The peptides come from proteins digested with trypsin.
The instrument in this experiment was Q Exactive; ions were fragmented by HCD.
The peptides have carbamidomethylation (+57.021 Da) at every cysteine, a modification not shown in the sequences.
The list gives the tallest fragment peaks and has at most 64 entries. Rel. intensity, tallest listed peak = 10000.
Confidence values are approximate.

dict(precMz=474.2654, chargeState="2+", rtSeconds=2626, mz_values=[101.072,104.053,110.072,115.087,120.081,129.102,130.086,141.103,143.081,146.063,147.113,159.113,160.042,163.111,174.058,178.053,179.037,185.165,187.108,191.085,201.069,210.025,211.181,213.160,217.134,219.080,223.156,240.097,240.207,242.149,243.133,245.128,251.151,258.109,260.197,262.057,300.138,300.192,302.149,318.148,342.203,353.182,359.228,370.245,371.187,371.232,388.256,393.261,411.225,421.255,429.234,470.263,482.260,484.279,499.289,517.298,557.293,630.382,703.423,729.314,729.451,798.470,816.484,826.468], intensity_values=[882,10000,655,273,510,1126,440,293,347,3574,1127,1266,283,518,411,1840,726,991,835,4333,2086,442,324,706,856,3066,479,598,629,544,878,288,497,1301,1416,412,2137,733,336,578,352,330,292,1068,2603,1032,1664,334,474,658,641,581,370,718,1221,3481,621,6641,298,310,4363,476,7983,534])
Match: MSVLEQLK
Conf.: 99%
Other contenders: -
PTMs: none | Formula: C41H74N10O13S | Theoretical neutral mass: 946.5158 Da | Mass error: +0.5 ppm | Explained intensity: 76% | Order not shown by the fragments: none
Labelled peaks:
- y1 +K, 147.113
- y2 +L, 260.197
- y3 +Q, 388.256
- y4 +E, 517.298
- y5 +L, 630.382
- y6 +V, 729.451
- y7 +S, 816.484
- b2 +MS, 219.080
- b3 +V, 318.148
- y1-H2O, 129.102
- y1-NH3, 130.086
- y3-H2O, 370.245
- y3-NH3, 371.232
- y4-H2O, 499.289
- y7-H2O, 798.470
- b2-H2O, 201.069
- b3-H2O, 300.138
- a2, 191.085
- int SV-CO, 159.113
- int VL-CO, 185.165
- int SV, 187.108
- int VL, 213.160
- int EQ-H2O, 240.097
- int QL, 242.149
- int LE, 243.133
- int EQ, 258.109
- int SVL, 300.192
- int VLE, 342.203
- int SVLE, 429.234
- int VLEQ, 470.263
- int LEQL, 484.279
- imm(Q), 101.072
- imm(M), 104.053